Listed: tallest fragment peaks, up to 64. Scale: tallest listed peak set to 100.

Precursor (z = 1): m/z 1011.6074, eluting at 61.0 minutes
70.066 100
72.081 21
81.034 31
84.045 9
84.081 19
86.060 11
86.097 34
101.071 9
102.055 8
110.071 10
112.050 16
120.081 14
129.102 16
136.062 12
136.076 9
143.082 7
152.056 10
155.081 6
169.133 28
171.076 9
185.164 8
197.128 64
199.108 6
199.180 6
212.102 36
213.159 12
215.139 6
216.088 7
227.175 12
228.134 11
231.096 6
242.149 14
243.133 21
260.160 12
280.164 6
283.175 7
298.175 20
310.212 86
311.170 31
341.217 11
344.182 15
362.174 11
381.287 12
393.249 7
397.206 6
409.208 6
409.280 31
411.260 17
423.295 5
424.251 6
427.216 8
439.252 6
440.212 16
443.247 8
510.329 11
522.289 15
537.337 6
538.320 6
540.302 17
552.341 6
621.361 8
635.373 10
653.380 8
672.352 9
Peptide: IETPVLVQL
Match probability: 90%
Mods: none | Error: -1.1 ppm | Bonds covered: 5 of 8 | Precursor neutral mass: 1010.600 Da
Matched peaks: 70.07 -> immonium P; 72.08 -> immonium V; 84.05 -> immonium E-18; 86.10 -> immonium L/I; 101.07 -> immonium Q; 102.06 -> immonium E; 215.14 -> a2; 242.15 -> y2-18; 243.13 -> b2; 260.16 -> y2; 280.16 -> int(TPV-18); 298.18 -> int(TPV); 310.21 -> int(PVL); 341.22 -> y3-18; 344.18 -> b3; 409.28 -> int(PVLV); 411.26 -> int(TPVL); 427.22 -> int(ETPV); 522.29 -> b5-18; 537.34 -> int(PVLVQ); 540.30 -> b5; 635.37 -> b6-18; 653.38 -> b6

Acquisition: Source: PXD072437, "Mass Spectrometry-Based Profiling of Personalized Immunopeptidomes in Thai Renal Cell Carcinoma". The material is from Homo sapiens. The sample: material: kidney tumour tissue; clinical group: renal cell carcinoma; extract: HLA class I immunopeptides (W6/32 immunoprecipitation); fraction: 7. The experiment did not involve protease digestion of the sample. MS used: Q Exactive HF.